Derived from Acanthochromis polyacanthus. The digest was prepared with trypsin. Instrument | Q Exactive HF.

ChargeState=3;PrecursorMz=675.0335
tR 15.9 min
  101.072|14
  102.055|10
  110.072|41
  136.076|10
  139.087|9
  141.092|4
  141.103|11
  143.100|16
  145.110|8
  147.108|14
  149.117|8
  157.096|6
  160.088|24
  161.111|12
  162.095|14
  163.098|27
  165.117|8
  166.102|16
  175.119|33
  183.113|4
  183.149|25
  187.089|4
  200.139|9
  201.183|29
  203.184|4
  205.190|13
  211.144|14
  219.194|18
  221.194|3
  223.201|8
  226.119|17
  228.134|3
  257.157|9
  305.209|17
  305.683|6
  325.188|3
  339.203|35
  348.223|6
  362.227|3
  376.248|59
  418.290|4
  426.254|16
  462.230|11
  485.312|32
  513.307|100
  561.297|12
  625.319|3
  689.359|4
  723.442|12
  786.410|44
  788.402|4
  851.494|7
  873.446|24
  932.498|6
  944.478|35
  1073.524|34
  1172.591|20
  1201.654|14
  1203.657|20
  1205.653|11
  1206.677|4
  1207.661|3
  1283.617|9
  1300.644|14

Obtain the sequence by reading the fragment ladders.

The neutral mass of the precursor (m/z 675.0335, 3+) is 2022.079 Da.

y-ion series, C-terminus onward, starting at 19.018 (water plus a proton):
y1 175.119: +156.101 = R
y(n) 462.230: +287.111 = a gap that fits T + W (order open)
y(n) 561.297: +99.067 = V
y(n) 689.359: +128.062 = Q
y(n) 786.410: +97.051 = P
y(n) 873.446: +87.036 = S
y(n) 944.478: +71.032 = A
y(n) 1073.524: +129.046 = E
y(n) 1172.591: +99.067 = V
y(n) 1300.644: +128.053 = Q
Going from the last y ion to the whole peptide (MH+): 722.44 = an unassigned stretch

We read the b series from the N-terminus, starting from a proton (1.007):
b1 376.248: +375.241 = A with the terminal +304.21
b2 513.307: +137.059 = H
b4 723.442: +210.135 = a gap that fits L/I + P (order open)
b5 851.494: +128.052 = Q

Together the steps give (itraq8)-AH<gap 210.135>QVEASPQV<gap 287.111>R, with each open stretch written as its mass.

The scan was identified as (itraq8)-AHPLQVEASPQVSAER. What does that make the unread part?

- PL: calculated 210.137, observed 210.135
- SAE: calculated 287.112, observed 287.111
Total: 2022.080 Da calculated, 2022.079 Da from the precursor.

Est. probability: 0.99
Interpreted peaks:
* 101.072 = Imm-Q
* 102.055 = Imm-E
* 110.072 = Imm-H
* 175.119 = y_1
* 183.149 = internal-PL-CO
* 200.139 = internal-QV-CO
* 211.144 = internal-PL
* 226.119 = internal-PQ
* 228.134 = internal-QV
* 257.157 = b_2++
* 305.683 = b_3++
* 325.188 = internal-PQV
* 339.203 = internal-PLQ
* 362.227 = b_4++
* 376.248 = b_1
* 426.254 = b_5++
* 462.230 = y_4
* 485.312 = a_2
* 513.307 = b_2
* 561.297 = y_5
* 689.359 = y_6
* 723.442 = b_4
* 786.410 = y_7
* 851.494 = b_5
* 873.446 = y_8
* 944.478 = y_9
* 1073.524 = y_10
* 1172.591 = y_11
* 1283.617 = y_12-NH3
* 1300.644 = y_12